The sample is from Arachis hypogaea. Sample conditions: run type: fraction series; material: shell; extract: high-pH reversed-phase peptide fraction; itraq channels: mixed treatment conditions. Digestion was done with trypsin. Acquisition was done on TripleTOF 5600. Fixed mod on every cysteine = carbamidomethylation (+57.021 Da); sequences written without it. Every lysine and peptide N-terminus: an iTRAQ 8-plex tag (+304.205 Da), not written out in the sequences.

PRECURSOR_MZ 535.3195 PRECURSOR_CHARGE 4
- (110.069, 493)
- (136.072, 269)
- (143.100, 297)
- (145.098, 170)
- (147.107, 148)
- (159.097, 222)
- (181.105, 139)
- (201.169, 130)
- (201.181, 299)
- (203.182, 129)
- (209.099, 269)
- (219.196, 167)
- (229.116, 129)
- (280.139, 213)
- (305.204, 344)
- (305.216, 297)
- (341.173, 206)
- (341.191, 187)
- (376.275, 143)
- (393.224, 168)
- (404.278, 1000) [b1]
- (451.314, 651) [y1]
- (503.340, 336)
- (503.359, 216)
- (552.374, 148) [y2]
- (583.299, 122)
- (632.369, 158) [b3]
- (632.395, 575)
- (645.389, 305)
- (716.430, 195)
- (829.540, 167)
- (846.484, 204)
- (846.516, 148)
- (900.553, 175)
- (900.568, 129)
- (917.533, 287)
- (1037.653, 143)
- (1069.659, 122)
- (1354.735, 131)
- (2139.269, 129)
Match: VPMDIGIAVTERTK (0.90)
Mods: only the fixed ones; Elemental formula: C80[13C]14H164N24[15N]2O27S; Theoretical neutral mass: 2137.2390 Da; Share of listed intensity explained: 20%; Neutral mass: 2137.249 Da; Residues the ladder does not order: P2-M3, D4-R12